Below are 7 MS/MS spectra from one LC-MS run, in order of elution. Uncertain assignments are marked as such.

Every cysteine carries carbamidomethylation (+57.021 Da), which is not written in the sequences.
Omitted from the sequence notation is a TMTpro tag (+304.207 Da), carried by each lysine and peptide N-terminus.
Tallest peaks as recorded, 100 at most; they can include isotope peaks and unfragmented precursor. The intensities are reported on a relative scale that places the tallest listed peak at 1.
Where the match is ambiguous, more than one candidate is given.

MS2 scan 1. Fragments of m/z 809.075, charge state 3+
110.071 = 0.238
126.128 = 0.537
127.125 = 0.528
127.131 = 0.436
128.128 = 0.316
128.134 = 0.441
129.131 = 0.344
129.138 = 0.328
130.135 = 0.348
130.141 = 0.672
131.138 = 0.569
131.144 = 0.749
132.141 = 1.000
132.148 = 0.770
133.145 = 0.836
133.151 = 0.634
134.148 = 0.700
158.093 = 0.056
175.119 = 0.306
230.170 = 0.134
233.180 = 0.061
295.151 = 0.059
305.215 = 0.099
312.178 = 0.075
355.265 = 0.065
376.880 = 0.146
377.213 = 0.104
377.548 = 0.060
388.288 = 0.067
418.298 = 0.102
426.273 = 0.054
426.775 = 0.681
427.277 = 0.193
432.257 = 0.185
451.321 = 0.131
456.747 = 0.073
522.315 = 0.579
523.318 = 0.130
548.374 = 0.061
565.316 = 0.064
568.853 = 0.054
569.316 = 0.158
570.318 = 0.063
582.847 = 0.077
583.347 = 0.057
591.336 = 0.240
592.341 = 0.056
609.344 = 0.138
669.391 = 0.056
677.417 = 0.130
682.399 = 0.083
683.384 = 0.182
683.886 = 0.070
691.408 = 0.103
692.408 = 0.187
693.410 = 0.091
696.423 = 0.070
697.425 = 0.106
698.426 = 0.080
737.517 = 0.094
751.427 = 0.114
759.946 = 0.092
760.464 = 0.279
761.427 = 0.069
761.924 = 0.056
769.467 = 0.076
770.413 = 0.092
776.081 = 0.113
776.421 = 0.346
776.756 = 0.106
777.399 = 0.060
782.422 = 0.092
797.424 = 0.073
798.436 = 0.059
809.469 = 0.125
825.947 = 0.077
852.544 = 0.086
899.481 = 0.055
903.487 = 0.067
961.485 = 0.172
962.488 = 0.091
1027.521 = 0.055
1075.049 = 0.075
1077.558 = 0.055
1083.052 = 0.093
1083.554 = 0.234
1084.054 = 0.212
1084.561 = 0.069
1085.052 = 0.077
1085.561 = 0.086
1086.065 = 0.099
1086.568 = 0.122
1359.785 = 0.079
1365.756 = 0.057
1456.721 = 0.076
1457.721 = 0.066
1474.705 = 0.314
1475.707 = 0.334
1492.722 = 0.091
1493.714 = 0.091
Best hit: KDPSGASNPSADS(ph)PLHR selected as M+1, confident
Intensity explained: 72%
Assigned peaks: reporter ion = 132.141 | reporter ion = 133.145 | reporter ion = 132.148 | reporter ion = 131.144 | reporter ion = 134.148 | b2^2 = 426.775 | reporter ion = 130.141 | reporter ion = 133.151 | y4 = 522.315 | reporter ion = 131.138 | reporter ion = 126.128 | reporter ion = 127.125 | reporter ion = 128.134 | reporter ion = 127.131 | reporter ion = 130.135 | precursor-98^3 iso1 = 776.421 | reporter ion = 129.131 | y15-98 iso1 = 1475.707 | reporter ion = 129.138 | reporter ion = 128.128 | y15-98 = 1474.705 | y1 = 175.119 | y5-98 = 591.336 | H immonium = 110.071 | b2^2 iso1 = 427.277 | b8^2 = 683.384 | y9-98 = 961.485 | y4 iso1 = 523.318 | precursor-98^3 = 776.081 | precursor-98^3 iso2 = 776.756 | cleaved tag = 305.215 | b1 = 737.517 | y9-98 iso1 = 962.488 | b2 = 852.544 | b6^2 = 582.847 | y2 = 312.178 | b8^2 iso1 = 683.886 | y7-98 = 777.399 | y2-17 = 295.151 | b6^2 iso1 = 583.347 | b8 = 1365.756 | y5-98 iso1 = 592.341 | y1-17 = 158.093

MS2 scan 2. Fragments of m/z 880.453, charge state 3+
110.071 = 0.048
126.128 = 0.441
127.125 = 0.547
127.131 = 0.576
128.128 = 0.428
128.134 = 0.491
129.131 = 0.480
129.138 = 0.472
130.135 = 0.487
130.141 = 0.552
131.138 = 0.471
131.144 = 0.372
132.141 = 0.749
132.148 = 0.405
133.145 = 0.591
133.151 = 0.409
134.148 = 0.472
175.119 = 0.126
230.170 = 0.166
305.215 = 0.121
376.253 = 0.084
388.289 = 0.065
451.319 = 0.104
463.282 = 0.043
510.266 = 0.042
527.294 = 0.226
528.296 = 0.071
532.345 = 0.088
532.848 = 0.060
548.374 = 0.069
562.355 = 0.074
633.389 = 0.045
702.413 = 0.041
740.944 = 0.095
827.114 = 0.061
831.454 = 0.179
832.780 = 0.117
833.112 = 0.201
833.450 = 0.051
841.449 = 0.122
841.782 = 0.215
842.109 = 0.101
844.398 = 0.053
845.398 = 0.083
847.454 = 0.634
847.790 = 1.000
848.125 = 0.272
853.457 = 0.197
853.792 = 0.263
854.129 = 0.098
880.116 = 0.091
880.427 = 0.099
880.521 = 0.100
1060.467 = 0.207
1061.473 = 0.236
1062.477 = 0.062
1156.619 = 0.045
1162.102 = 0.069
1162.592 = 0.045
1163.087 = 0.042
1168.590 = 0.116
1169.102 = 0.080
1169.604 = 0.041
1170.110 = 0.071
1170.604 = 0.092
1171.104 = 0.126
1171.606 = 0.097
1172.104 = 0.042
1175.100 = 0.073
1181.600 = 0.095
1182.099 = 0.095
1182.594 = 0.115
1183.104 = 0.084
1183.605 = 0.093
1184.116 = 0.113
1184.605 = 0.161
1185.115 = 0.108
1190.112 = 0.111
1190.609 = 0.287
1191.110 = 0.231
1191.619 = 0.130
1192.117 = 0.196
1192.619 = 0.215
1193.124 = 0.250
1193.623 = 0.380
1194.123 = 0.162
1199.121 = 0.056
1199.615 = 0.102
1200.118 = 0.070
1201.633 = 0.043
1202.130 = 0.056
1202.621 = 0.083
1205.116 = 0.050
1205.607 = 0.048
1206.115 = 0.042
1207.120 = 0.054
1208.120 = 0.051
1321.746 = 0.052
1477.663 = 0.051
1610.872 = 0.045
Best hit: ASVAS(ph)EVSTTSSTSKPPTGR selected as M+1, probable
Intensity explained: 49%
Assigned peaks: reporter ion = 132.141 | reporter ion = 133.145 | reporter ion = 127.131 | reporter ion = 130.141 | reporter ion = 127.125 | reporter ion = 128.134 | reporter ion = 130.135 | reporter ion = 129.131 | reporter ion = 129.138 | reporter ion = 134.148 | reporter ion = 131.138 | reporter ion = 126.128 | reporter ion = 128.128 | reporter ion = 133.151 | reporter ion = 132.148 | reporter ion = 131.144 | y5 = 527.294 | b6-98 = 831.454 | y1 = 175.119 | cleaved tag = 305.215 | b1 = 376.253 | b3 = 562.355 | y5 iso1 = 528.296 | y10 = 1321.746 | y13 = 1610.872 | b4 = 633.389 | b2 = 463.282 | y5-17 = 510.266 | b5-98 = 702.413

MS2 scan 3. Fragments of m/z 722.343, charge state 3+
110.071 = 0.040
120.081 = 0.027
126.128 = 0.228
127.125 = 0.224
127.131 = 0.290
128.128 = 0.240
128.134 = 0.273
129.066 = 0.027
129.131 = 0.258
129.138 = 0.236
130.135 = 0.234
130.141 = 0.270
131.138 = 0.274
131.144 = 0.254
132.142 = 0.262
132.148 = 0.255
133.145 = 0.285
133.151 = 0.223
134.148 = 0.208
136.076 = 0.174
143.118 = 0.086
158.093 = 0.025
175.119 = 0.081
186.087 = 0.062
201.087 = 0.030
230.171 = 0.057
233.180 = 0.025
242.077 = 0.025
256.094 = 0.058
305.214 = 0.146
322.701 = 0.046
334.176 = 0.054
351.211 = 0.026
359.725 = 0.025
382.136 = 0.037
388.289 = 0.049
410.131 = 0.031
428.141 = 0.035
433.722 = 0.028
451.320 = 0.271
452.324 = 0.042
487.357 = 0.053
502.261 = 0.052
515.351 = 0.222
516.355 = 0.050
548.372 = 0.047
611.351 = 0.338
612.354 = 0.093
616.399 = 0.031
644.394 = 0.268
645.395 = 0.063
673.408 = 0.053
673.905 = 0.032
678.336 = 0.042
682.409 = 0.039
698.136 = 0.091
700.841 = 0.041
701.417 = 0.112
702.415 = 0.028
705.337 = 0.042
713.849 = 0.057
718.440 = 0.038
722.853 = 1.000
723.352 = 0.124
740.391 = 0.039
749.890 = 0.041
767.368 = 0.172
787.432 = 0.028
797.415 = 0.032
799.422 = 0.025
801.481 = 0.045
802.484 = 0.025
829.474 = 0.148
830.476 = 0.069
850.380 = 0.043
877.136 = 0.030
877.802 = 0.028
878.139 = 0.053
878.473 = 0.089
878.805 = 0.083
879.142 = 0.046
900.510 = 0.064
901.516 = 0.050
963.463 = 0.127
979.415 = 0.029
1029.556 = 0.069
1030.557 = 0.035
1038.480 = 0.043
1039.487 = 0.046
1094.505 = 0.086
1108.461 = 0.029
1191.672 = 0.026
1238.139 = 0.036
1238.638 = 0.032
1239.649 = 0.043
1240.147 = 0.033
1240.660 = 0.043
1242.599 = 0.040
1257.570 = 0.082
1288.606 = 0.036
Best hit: PLEGQAEGDS(ph)GECK, confident
Intensity explained: 62%
Assigned peaks: y2 = 611.351 | reporter ion = 127.131 | reporter ion = 133.145 | reporter ion = 131.138 | reporter ion = 128.134 | y1 = 451.320 | reporter ion = 130.141 | b3 = 644.394 | reporter ion = 132.142 | reporter ion = 129.131 | reporter ion = 132.148 | reporter ion = 131.144 | reporter ion = 128.128 | reporter ion = 129.138 | reporter ion = 130.135 | reporter ion = 126.128 | reporter ion = 127.125 | reporter ion = 133.151 | b2 = 515.351 | reporter ion = 134.148 | b5 = 829.474 | cleaved tag = 305.214 | b4 = 701.417 | y2 iso1 = 612.354 | b7 = 1029.556 | b5 iso1 = 830.476 | b6 = 900.510 | b3 iso1 = 645.395 | a2 = 487.357 | b2 iso1 = 516.355 | b6 iso1 = 901.516 | y7-98 iso1 = 1039.487 | a5 = 801.481 | y7-98 = 1038.480 | y1 iso1 = 452.324 | y3 = 740.391 | b7 iso1 = 1030.557 | y4 = 797.415 | a3 = 616.399 | y5-98^2 = 433.722 | b4 iso1 = 702.415 | a5 iso1 = 802.484

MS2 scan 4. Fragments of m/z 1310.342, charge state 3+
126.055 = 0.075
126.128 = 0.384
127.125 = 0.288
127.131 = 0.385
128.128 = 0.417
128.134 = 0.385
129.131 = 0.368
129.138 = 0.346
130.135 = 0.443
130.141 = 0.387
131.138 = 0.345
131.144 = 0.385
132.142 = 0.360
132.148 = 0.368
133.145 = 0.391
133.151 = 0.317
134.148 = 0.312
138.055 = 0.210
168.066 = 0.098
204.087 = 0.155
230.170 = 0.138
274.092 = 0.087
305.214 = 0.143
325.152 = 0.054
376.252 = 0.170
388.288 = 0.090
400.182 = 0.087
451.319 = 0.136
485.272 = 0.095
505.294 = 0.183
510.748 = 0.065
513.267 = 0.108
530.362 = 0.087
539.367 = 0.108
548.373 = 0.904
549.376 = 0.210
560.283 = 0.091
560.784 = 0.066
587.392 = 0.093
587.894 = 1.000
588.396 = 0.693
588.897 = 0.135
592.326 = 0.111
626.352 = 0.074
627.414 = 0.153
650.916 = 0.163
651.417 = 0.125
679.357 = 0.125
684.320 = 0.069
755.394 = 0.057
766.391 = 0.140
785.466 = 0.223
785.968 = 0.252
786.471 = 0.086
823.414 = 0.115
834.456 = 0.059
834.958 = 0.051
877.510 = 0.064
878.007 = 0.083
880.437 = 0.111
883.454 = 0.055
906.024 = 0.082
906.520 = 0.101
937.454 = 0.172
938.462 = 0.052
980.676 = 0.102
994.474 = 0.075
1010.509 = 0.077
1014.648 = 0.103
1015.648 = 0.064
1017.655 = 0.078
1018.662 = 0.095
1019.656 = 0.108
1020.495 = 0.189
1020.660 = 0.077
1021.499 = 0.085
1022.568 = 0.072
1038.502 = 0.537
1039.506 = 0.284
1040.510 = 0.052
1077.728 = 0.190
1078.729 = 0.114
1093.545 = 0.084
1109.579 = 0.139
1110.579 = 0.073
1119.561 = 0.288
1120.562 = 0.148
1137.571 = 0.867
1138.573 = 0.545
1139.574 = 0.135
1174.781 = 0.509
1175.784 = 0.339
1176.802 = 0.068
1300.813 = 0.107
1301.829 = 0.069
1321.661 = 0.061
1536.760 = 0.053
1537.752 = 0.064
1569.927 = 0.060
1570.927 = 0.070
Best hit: AESSSGGGTVPSSAGILEQGPSPGDGS(ph)PPKPK selected as M+1, likely; else AESSSGGGTVPSSAGILEQ(deam)GPSPGDGS(ph)PPKPK, unlikely
Deamidation and a 13C precursor both add about 1 Da.
Assigned peaks (top candidate): y5^2 = 587.894 | y2 = 548.373 | b10 = 1137.571 | y5^2 iso1 = 588.396 | b10 iso1 = 1138.573 | b9 = 1038.502 | y5 = 1174.781 | reporter ion = 130.135 | reporter ion = 128.128 | reporter ion = 133.145 | reporter ion = 130.141 | reporter ion = 127.131 | reporter ion = 128.134 | reporter ion = 131.144 | reporter ion = 126.128 | reporter ion = 129.131 | reporter ion = 132.148 | reporter ion = 132.142 | reporter ion = 129.138 | reporter ion = 131.138 | y5 iso1 = 1175.784 | reporter ion = 133.151 | reporter ion = 134.148 | b10-18 = 1119.561 | reporter ion = 127.125 | b9 iso1 = 1039.506 | y10-98^2 iso1 = 785.968 | y10-98^2 = 785.466 | y2 iso1 = 549.376 | y4 = 1077.728 | b9-18 = 1020.495 | b2 = 505.294 | b8 = 937.454 | b1 = 376.252 | y7-98^2 = 650.916 | int. PPK = 627.414 | b10-18 iso1 = 1120.562 | cleaved tag = 305.214 | b5 = 766.391 | a10 = 1109.579 | y1 = 451.319 | b10 iso2 = 1139.574 | y5^2 iso2 = 588.897 | y7-98^2 iso1 = 651.417 | b4 = 679.357 | b6 = 823.414 | y4 iso1 = 1078.729 | b3 = 592.326 | b7 = 880.437 | y4^2 = 539.367 | int. PSSAGI = 513.267 | y7-98 = 1300.813 | y3 = 980.676 | y13-98^2 iso1 = 906.520 | int. PSSAG = 400.182 | y2-18 = 530.362 | y10-98^2 iso2 = 786.471 | b9-18 iso1 = 1021.499 | y12-98^2 iso1 = 878.007 | y13-98^2 = 906.024 | a9 = 1010.509 | a10 iso1 = 1110.579 | y10-98 iso1 = 1570.927 | y12-98^2 = 877.510 | b15 iso1 = 1537.752 | b12 = 1321.661 | y10-98 = 1569.927 | y10^2 = 834.456 | b15 = 1536.760 | b8 iso1 = 938.462 | b9 iso2 = 1040.510 | y10^2 iso1 = 834.958

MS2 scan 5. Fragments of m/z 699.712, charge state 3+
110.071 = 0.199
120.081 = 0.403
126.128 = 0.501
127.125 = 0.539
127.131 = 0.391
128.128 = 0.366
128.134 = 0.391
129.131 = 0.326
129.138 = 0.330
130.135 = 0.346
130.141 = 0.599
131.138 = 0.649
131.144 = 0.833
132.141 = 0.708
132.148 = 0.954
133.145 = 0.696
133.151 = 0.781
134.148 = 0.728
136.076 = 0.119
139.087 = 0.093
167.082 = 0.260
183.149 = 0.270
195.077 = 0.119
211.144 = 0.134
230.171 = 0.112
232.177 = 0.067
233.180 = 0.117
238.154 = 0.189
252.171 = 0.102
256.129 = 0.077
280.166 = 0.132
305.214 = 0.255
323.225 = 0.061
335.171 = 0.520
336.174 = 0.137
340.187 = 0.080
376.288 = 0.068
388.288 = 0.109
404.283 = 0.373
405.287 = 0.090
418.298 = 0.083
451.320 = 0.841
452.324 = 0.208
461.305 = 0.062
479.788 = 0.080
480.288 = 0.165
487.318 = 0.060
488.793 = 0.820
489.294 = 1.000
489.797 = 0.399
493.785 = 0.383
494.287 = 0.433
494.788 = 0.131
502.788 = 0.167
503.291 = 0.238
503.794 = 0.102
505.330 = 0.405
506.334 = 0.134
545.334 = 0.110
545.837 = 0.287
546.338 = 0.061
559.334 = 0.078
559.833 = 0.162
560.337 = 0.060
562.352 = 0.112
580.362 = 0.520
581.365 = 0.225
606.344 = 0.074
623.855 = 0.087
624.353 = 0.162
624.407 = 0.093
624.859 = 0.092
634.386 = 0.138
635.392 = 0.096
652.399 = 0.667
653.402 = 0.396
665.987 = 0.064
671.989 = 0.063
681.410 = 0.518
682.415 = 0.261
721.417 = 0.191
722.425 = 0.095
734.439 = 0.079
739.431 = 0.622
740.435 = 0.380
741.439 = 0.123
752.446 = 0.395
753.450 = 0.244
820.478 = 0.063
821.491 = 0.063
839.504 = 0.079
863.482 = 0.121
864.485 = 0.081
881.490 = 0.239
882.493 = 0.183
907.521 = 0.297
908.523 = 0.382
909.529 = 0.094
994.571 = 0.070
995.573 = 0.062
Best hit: VTFSVS(ph)PIEATEK selected as M+1, confident
Intensity explained: 71%
Assigned peaks: reporter ion = 132.148 | y1 = 451.320 | reporter ion = 131.144 | reporter ion = 133.151 | reporter ion = 134.148 | reporter ion = 132.141 | reporter ion = 133.145 | b3 = 652.399 | reporter ion = 131.138 | b4 = 739.431 | reporter ion = 130.141 | reporter ion = 127.125 | y2 = 580.362 | y3 = 681.410 | reporter ion = 126.128 | b2 = 505.330 | F immonium = 120.081 | b3 iso1 = 653.402 | y4 = 752.446 | reporter ion = 128.134 | reporter ion = 127.131 | b6-98 iso1 = 908.523 | b4 iso1 = 740.435 | b1 = 404.283 | reporter ion = 128.128 | reporter ion = 130.135 | reporter ion = 129.138 | reporter ion = 129.131 | b6-98 = 907.521 | int. PI-28 = 183.149 | y3 iso1 = 682.415 | cleaved tag = 305.214 | y4 iso1 = 753.450 | y5 = 881.490 | y2 iso1 = 581.365 | y1 iso1 = 452.324 | b4-18 = 721.417 | y5 iso1 = 882.493 | b3-18 = 634.386 | b2 iso1 = 506.334 | int. PI = 211.144 | b4 iso2 = 741.439 | y5-18 = 863.482 | y2-18 = 562.352 | b3-18 iso1 = 635.392 | b4-18 iso1 = 722.425 | b6-98 iso2 = 909.529 | a3 = 624.407 | b1 iso1 = 405.287 | y5-18 iso1 = 864.485 | int. PIE = 340.187 | y4-18 = 734.439 | y6 = 994.571 | a1 = 376.288 | y6 iso1 = 995.573 | b2-18 = 487.318

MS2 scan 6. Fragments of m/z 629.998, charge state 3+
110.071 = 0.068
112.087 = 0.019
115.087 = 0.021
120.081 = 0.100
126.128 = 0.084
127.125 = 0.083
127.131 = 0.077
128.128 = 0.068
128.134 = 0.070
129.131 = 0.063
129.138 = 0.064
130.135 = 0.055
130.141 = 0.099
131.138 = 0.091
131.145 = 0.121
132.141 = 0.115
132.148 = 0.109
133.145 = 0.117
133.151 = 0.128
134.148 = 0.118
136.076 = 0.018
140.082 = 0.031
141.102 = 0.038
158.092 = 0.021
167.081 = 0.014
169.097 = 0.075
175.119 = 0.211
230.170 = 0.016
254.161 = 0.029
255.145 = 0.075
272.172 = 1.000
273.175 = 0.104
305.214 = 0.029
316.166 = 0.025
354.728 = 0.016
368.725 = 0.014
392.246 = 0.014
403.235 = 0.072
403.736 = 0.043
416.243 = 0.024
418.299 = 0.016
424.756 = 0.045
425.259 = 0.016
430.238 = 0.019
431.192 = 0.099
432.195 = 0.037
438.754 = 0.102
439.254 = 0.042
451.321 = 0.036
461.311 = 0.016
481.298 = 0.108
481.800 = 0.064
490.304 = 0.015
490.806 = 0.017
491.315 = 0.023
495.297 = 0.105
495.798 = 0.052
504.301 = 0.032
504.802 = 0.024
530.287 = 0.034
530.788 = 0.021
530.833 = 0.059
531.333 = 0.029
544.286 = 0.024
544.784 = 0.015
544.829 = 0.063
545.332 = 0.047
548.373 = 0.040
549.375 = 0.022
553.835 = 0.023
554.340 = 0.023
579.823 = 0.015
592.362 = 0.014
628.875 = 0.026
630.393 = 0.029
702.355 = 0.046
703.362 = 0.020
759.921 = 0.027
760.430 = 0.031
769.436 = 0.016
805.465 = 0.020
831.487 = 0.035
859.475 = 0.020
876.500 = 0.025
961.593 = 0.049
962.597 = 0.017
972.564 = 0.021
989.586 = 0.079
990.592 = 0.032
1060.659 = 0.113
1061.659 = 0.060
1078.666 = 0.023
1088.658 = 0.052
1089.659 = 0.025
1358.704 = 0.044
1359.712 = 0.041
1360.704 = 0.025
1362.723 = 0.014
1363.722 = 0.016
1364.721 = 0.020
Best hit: RQFS(ph)ALVPAFDPR, confident
Intensity explained: 74%
Assigned peaks: y2 = 272.172 | y1 = 175.119 | reporter ion = 133.151 | reporter ion = 131.145 | reporter ion = 134.148 | reporter ion = 133.145 | reporter ion = 132.141 | reporter ion = 132.148 | b6-98^2 = 495.297 | y2 iso1 = 273.175 | b5-98^2 = 438.754 | F immonium = 120.081 | int. PAFD = 431.192 | reporter ion = 130.141 | reporter ion = 131.138 | reporter ion = 126.128 | reporter ion = 127.125 | b6-98 = 989.586 | reporter ion = 127.131 | int. PA = 169.097 | y2-17 = 255.145 | b4-98^2 = 403.235 | reporter ion = 128.134 | reporter ion = 128.128 | reporter ion = 129.138 | reporter ion = 129.131 | b7-98^2 = 544.829 | reporter ion = 130.135 | b7-98 = 1088.658 | b6-98^2 iso1 = 495.798 | b7-98^2 iso1 = 545.332 | y6 = 702.355 | b4-98^2 iso1 = 403.736 | b5-98^2 iso1 = 439.254 | int. PA-28 = 141.102 | int. PAFD iso1 = 432.195 | b6-98 iso1 = 990.592 | y2-18 = 254.161 | cleaved tag = 305.214 | b11-98^2 = 759.921 | b5-98 = 876.500 | int. PAF = 316.166 | b7-98 iso1 = 1089.659 | b6^2 = 544.286 | y1-17 = 158.092 | b4-98 = 805.465 | y6 iso1 = 703.362 | R-17 immonium = 112.087 | b1 = 461.311 | b6^2 iso1 = 544.784 | b3^2 = 368.725

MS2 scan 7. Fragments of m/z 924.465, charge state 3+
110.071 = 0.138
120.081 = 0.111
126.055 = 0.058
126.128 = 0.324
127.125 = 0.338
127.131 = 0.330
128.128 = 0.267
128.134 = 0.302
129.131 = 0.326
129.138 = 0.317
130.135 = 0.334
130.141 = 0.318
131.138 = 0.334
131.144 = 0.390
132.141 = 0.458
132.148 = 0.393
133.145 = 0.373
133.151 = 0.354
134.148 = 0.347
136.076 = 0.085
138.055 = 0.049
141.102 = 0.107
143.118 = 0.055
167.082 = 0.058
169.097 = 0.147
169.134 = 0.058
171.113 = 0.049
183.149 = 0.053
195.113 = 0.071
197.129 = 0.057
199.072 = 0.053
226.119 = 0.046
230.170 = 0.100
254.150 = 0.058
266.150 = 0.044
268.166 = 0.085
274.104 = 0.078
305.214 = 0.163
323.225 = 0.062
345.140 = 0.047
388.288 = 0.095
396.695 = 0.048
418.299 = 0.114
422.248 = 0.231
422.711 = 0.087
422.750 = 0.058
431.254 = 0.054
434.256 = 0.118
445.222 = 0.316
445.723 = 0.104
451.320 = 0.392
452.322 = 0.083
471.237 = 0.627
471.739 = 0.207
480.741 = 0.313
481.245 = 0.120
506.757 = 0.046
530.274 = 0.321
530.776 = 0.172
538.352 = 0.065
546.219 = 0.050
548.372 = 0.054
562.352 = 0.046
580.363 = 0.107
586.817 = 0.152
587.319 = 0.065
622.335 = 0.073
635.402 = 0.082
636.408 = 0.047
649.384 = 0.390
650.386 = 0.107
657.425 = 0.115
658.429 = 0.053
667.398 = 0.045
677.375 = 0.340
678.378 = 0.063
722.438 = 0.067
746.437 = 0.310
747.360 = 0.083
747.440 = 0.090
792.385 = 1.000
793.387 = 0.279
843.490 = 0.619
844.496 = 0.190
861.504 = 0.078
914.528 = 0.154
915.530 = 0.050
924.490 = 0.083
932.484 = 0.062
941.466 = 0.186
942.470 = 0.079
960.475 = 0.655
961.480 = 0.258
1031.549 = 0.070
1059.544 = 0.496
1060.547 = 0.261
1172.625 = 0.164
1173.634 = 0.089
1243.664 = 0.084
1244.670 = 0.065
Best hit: EGWDPAVLASEGLEAPPS(ph)EK selected as M+1, confident
Intensity explained: 78%
Assigned peaks: b4 = 792.385 | b6 = 960.475 | y5^2 = 471.237 | y5-98 = 843.490 | b7 = 1059.544 | reporter ion = 132.141 | reporter ion = 132.148 | y1 = 451.320 | y3-98 = 649.384 | reporter ion = 131.144 | reporter ion = 133.145 | reporter ion = 133.151 | reporter ion = 134.148 | reporter ion = 127.125 | reporter ion = 131.138 | reporter ion = 130.135 | reporter ion = 127.131 | reporter ion = 129.131 | reporter ion = 126.128 | reporter ion = 130.141 | reporter ion = 129.138 | y4-98 = 746.437 | reporter ion = 128.134 | b4 iso1 = 793.387 | reporter ion = 128.128 | b7 iso1 = 1060.547 | b6 iso1 = 961.480 | y5-98^2 = 422.248 | y5^2 iso1 = 471.739 | y5-98 iso1 = 844.496 | y5 = 941.466 | b8 = 1172.625 | cleaved tag = 305.214 | y6-98 = 914.528 | int. PA = 169.097 | b1 = 434.256 | y2 = 580.363 | y3-98 iso1 = 650.386 | int. PA-28 = 141.102 | y4-98 iso1 = 747.440 | b8 iso1 = 1173.634 | y4^2 = 422.711 | int. PAV = 268.166 | b9 = 1243.664 | y1 iso1 = 452.322 | y3 = 747.360 | y5 iso1 = 942.470 | int. SEG = 274.104 | int. PP = 195.113 | a7 = 1031.549 | b9 iso1 = 1244.670 | y15-18^2 = 932.484 | y5-98^2 iso1 = 422.750 | int. AV-28 = 143.118 | y6-98 iso1 = 915.530 | int. AV = 171.113 | int. ASEG = 345.140 | y2-18 = 562.352 | y6^2 = 506.757 | int. APP = 266.150

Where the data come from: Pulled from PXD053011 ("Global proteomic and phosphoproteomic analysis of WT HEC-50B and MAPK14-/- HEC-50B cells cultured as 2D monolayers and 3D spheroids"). Sample species: Homo sapiens. The enzyme used for digestion was trypsin. Recorded with HCD fragmentation (instrument: Orbitrap Exploris 480).